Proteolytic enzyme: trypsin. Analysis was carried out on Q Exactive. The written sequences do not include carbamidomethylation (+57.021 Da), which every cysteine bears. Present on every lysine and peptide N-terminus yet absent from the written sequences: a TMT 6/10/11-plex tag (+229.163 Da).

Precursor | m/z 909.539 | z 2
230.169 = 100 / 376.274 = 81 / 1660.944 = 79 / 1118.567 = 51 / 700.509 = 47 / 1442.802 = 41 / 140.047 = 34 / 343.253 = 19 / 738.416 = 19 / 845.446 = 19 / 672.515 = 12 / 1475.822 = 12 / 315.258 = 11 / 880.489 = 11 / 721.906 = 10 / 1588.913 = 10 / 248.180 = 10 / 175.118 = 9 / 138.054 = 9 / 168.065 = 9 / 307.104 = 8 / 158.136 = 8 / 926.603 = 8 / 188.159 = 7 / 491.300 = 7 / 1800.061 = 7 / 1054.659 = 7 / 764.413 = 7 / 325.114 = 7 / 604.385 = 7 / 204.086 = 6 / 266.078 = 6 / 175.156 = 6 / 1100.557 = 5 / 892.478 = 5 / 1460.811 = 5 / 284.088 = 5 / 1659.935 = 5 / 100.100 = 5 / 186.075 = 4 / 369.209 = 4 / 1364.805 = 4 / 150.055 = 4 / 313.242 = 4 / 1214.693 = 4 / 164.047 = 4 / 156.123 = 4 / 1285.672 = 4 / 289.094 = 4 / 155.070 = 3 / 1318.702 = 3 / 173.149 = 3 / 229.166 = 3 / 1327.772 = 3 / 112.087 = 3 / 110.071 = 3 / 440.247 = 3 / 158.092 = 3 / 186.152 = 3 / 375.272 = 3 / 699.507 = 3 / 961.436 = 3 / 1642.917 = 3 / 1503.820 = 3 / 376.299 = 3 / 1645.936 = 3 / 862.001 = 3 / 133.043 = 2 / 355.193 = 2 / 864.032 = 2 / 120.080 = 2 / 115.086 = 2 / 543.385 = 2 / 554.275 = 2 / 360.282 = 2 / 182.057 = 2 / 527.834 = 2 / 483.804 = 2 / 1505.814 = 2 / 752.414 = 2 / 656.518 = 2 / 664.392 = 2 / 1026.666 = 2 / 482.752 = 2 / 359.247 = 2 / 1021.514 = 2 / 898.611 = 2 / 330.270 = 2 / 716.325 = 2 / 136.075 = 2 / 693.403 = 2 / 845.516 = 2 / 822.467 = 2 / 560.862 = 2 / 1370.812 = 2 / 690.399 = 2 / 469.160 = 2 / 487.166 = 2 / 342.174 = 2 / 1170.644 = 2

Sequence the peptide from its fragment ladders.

The neutral mass calculated from the precursor m/z 909.539 and charge 2+ is 1817.063 Da.

y fragments, read from the C-terminus, starting with one water and one proton (19.018):
y1 376.274: +357.256 = K(+229.16)
y2 491.300: +115.026 = D
y3 604.385: +113.085 = L/I
y4 764.413: +160.028 = C(+57.02)
y5 892.478: +128.065 = Q
y6 1021.514: +129.036 = E
y7 1118.567: +97.053 = P
y8 1475.822: +357.255 = K(+229.16)
MH+ minus the last y ion: 342.25 = L/I with the terminal +229.16

b ladder from the N-terminus, baseline proton = 1.007:
b1 343.253: +342.246 = L/I with the terminal +229.16
b2 700.509: +357.256 = K(+229.16)
b4 926.603: +226.094 = possibly E + P
b5 1054.659: +128.056 = Q
b6 1214.693: +160.034 = C(+57.02)
b7 1327.772: +113.079 = L/I
b8 1442.802: +115.030 = D
(MH+ - H2O) less the final b ion: 357.26 = K(+229.16)

Peptide: IKPEQCLDK | calculated mass: 1817.069 Da. The mass differences alone cannot distinguish L from I.

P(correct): 0.99
Marked peaks: intact tag = 230.17 | y1+ = 376.27 | y7+ = 1118.57 | b2+ = 700.51 | b8+ = 1442.80 | b1+ = 343.25 | y8++ = 738.42 | a2+ = 672.52 | y8+ = 1475.82 | a1+ = 315.26 | b8++ = 721.91 | b4+ = 926.60 | y2+ = 491.30 | b5+ = 1054.66 | y4+ = 764.41 | y3+ = 604.39 | y7-H2O+ = 1100.56 | y5+ = 892.48 | b6+ = 1214.69 | internal QC = 289.09 | b7+ = 1327.77 | Imm-C(cam) = 133.04 | b5++ = 527.83 | b7++ = 664.39 | a5+ = 1026.67 | y1-NH3+ = 359.25 | y6+ = 1021.51 | a4+ = 898.61